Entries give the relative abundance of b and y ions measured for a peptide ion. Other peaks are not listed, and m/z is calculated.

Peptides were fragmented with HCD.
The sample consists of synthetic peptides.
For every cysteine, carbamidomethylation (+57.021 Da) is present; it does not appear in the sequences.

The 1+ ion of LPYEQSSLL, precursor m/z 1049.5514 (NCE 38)
132.102,2 (y1)
211.144,100 (b2)
245.186,11 (y2)
374.207,44 (b3)
503.250,74 (b4)
631.309,20 (b5)
718.341,6 (b6)
805.373,4 (b7)
936.467,2 (y8)

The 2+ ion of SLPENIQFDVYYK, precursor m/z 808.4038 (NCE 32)
147.113,27 (y1)
201.123,18 (b2)
298.176,2 (b3)
310.176,53 (y2)
473.239,50 (y3)
538.277,1 (y8(2+))
541.262,3 (b5)
572.308,37 (y4)
654.346,3 (b6)
687.335,24 (y5)
708.346,100 (y11(2+))
764.888,1 (y12(2+))
834.403,52 (y6)
962.462,62 (y7)
1044.500,1 (b9)
1075.546,25 (y8)
1189.589,54 (y9)
1318.631,26 (y10)
1415.684,29 (y11)

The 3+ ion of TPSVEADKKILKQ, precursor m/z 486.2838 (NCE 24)
147.076,25 (y1)
199.108,29 (b2)
275.171,4 (y2)
286.140,3 (b3)
315.221,7 (y5(2+))
379.268,79 (y6(2+))
385.208,3 (b4)
388.255,4 (y3)
414.709,1 (b8(2+))
436.782,1 (y7(2+))
472.300,7 (y8(2+))
478.756,6 (b9(2+))
501.340,8 (y4)
514.251,4 (b5)
535.298,2 (b10(2+))
536.822,17 (y9(2+))
585.288,1 (b6)
586.356,14 (y10(2+))
591.840,5 (b11(2+))
629.434,5 (y5)
629.872,100 (y11(2+))
655.888,25 (b12(2+))
678.398,34 (y12(2+))
700.315,23 (b7)
757.529,1 (y6)
828.410,1 (b8)
872.556,1 (y7)
943.594,1 (y8)
1072.636,1 (y9)
1182.673,1 (b11)

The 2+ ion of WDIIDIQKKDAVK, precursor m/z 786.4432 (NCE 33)
147.113,31 (y1)
246.181,6 (y2)
302.114,100 (b2)
317.218,11 (y3)
415.198,35 (b3)
432.245,11 (y4)
522.806,4 (y9(2+))
528.282,4 (b4)
560.340,13 (y5)
579.348,11 (y10(2+))
635.890,15 (y11(2+))
643.309,10 (b5)
663.856,3 (b11(2+))
688.435,12 (y6)
693.404,11 (y12(2+))
816.494,12 (y7)
929.578,16 (y8)
1044.605,38 (y9)
1140.641,3 (b9)
1157.689,23 (y10)
1255.668,3 (b10)
1270.773,8 (y11)
1425.774,3 (b12)

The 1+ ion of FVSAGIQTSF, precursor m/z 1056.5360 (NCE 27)
166.086,14 (y1)
247.144,22 (b2)
253.118,27 (y2)
334.176,25 (b3)
354.166,16 (y3)
405.213,15 (b4)
462.235,80 (b5)
482.225,92 (y4)
575.319,100 (b6)
595.309,11 (y5)
652.330,10 (y6)
703.377,65 (b7)
723.367,23 (y7)
804.425,50 (b8)
810.399,49 (y8)
891.457,22 (b9)
909.468,7 (y9)

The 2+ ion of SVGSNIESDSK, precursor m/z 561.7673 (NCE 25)
147.113,6 (y1)
187.108,48 (b2)
234.145,10 (y2)
244.129,6 (b3)
331.161,3 (b4)
349.172,2 (y3)
396.690,1 (y7(2+))
436.204,8 (y4)
445.204,1 (b5)
468.717,7 (y9(2+))
518.251,5 (y10(2+))
565.246,17 (y5)
678.330,8 (y6)
792.373,9 (y7)
879.405,7 (y8)
889.390,2 (b9)
936.427,100 (y9)

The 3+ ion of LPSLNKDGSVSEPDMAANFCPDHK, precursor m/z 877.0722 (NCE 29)
147.113,37 (y1)
284.172,50 (y2)
298.176,24 (b3)
496.251,73 (y4)
614.314,28 (b12(2+))
656.282,39 (y5)
701.798,100 (y12(2+))
720.354,55 (b14(2+))
785.875,21 (b15(2+))
803.350,48 (y6)
821.393,22 (b16(2+))
912.479,19 (b9)
917.393,58 (y7)
988.431,88 (y8)
1011.547,35 (b10)
1059.468,76 (y9)
1190.508,41 (y10)
1227.622,68 (b12)
1305.535,21 (y11)
1402.588,62 (y12)

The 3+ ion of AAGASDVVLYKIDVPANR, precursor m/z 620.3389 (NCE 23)
136.074,1 (Y immonium)
143.081,20 (b2)
175.119,1 (y1)
200.103,8 (b3)
229.130,2 (y4(2+))
271.140,8 (b4)
278.664,1 (y5(2+))
358.172,1 (b5)
392.719,1 (y7(2+))
456.767,3 (y8(2+))
457.252,10 (y4)
473.199,1 (b6)
538.293,4 (b11(2+))
538.298,4 (y9(2+))
556.320,4 (y5)
572.267,2 (b7)
594.835,5 (b12(2+))
594.840,5 (y10(2+))
644.375,12 (y11(2+))
652.348,2 (b13(2+))
671.336,7 (b8)
671.347,7 (y6)
693.909,5 (y12(2+))
701.882,1 (b14(2+))
751.422,11 (y13(2+))
784.420,5 (b9)
784.431,5 (y7)
785.927,2 (b16(2+))
794.938,43 (y14(2+))
830.457,11 (y15(2+))
858.968,100 (y16(2+))
894.486,7 (y17(2+))
912.526,1 (y8)
947.483,2 (b10)
1075.578,1 (b11)
1075.589,1 (y9)
1188.662,1 (b12)
1188.674,1 (y10)

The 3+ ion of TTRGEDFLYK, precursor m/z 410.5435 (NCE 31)
147.113,68 (y1)
203.103,3 (b2)
212.134,11 (y3(2+))
273.138,4 (b5(2+))
285.668,6 (y4(2+))
310.176,100 (y2)
330.651,4 (b6(2+))
416.225,10 (b4)
423.260,43 (y3)
514.264,21 (y8(2+))
545.268,13 (b5)
564.788,99 (y9(2+))
570.329,19 (y4)
660.295,59 (b6)
685.356,10 (y5)
807.363,20 (b7)
871.420,2 (y7)
920.447,4 (b8)

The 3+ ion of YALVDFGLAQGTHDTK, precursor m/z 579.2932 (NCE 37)
147.113,10 (y1)
235.108,100 (b2)
248.160,28 (y2)
348.192,13 (b3)
363.187,9 (y3)
429.209,3 (y8(2+))
500.246,23 (y4)
514.262,7 (y10(2+))
587.796,7 (y11(2+))
601.294,7 (y5)
645.310,9 (y12(2+))
658.315,37 (y6)
694.844,3 (y13(2+))
786.374,12 (y7)
857.411,58 (y8)
970.495,11 (y9)
1027.517,32 (y10)
1174.585,12 (y11)
1289.612,14 (y12)

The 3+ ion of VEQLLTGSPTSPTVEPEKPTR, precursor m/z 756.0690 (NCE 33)
175.119,24 (y1)
229.118,37 (b2)
357.177,100 (b3)
364.208,9 (y6(2+))
373.219,31 (y3)
470.261,33 (b4)
501.314,22 (y4)
577.314,39 (y10(2+))
620.830,27 (y11(2+))
719.880,89 (y13(2+))
727.410,83 (y6)
763.396,13 (y14(2+))
791.907,23 (y15(2+))
842.431,55 (y16(2+))
856.452,38 (y7)
898.973,10 (y17(2+))
955.515,19 (y18(2+))
955.521,19 (y8)
1019.544,29 (y19(2+))
1056.568,17 (y9)
1153.621,95 (y10)
1240.653,20 (y11)
1341.701,15 (y12)
1438.754,17 (y13)

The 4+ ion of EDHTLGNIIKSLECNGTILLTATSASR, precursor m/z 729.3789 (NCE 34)
175.119,15 (y1)
262.151,5 (y2)
333.188,8 (y3)
420.220,20 (y4)
460.264,4 (y9(2+))
483.183,5 (b4)
521.268,52 (y5)
592.305,49 (y6)
594.621,9 (b16(3+))
596.267,4 (b5)
628.304,5 (b17(3+))
693.353,100 (y7)
725.880,12 (b13(2+))
767.332,8 (b7)
805.896,7 (b14(2+))
806.437,55 (y8)
880.416,17 (b8)
891.428,12 (b16(2+))
897.457,6 (y17(2+))
919.521,36 (y9)
941.952,16 (b17(2+))
993.500,18 (b9)
998.494,13 (b18(2+))
1032.605,8 (y10)
1055.036,6 (b19(2+))

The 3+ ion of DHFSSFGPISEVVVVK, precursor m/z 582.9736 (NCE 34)
147.113,20 (y1)
246.181,15 (y2)
253.093,27 (b2)
345.250,15 (y3)
389.661,4 (b7(2+))
400.162,19 (b3)
438.188,6 (b8(2+))
444.318,13 (y4)
485.303,16 (y9(2+))
487.194,8 (b4)
543.386,16 (y5)
574.226,9 (b5)
672.429,20 (y6)
721.294,4 (b6)
759.461,81 (y7)
778.315,100 (b7)
872.545,20 (y8)
969.598,4 (y9)
988.452,2 (b9)
1026.619,3 (y10)

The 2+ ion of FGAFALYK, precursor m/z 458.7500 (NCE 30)
147.113,15 (y1)
205.097,52 (b2)
276.134,19 (b3)
310.176,31 (y2)
321.186,1 (y5(2+))
356.705,1 (y6(2+))
423.203,2 (b4)
423.260,13 (y3)
494.297,19 (y4)
641.366,26 (y5)
712.403,37 (y6)
769.424,100 (y7)